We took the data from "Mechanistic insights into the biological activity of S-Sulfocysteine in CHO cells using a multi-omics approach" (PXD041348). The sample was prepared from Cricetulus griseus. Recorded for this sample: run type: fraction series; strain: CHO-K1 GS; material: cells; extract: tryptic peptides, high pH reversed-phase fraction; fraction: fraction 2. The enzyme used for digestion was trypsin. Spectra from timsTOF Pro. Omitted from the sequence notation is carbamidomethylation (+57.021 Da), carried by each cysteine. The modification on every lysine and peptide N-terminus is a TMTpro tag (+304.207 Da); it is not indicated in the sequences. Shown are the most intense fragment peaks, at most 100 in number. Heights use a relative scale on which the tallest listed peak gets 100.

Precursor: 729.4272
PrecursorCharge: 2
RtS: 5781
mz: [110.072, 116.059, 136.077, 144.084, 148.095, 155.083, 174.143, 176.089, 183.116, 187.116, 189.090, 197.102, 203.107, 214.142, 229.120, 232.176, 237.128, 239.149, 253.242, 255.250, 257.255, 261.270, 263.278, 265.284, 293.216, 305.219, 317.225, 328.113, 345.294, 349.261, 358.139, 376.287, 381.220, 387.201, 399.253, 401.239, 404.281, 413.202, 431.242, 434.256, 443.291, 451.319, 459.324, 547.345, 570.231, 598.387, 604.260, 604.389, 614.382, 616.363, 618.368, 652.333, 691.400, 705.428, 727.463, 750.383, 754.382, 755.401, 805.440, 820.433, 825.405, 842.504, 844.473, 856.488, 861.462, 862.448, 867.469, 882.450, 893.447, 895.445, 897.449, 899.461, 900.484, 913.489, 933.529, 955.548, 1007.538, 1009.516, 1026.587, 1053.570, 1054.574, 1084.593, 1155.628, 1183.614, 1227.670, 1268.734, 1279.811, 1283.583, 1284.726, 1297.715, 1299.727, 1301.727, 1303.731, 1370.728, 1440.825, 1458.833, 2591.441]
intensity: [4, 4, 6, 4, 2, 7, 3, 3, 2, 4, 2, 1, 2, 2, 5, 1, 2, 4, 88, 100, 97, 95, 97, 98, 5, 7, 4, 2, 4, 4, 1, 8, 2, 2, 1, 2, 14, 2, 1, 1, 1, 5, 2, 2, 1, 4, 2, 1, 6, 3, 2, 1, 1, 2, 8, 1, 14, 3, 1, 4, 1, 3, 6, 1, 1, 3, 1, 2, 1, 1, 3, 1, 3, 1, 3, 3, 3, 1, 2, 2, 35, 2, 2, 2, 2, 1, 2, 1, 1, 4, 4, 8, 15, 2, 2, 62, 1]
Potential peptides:
- VPDDIYK (strong)
Mods: only the fixed ones
Theoretical neutral mass: 1456.8423 Da
Intensity explained: 10%
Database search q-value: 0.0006
Measured neutral mass: 1456.840 Da
Marked peaks: immonium Y = 136.077 | a(1) = 376.287 | b(1) = 404.281 | y(1) = 451.319 | y(2) = 614.382 | b(3) = 616.363 | y(3) = 727.463 | b(5) = 844.473 | b(6) = 1007.538 | y(6) = 1054.574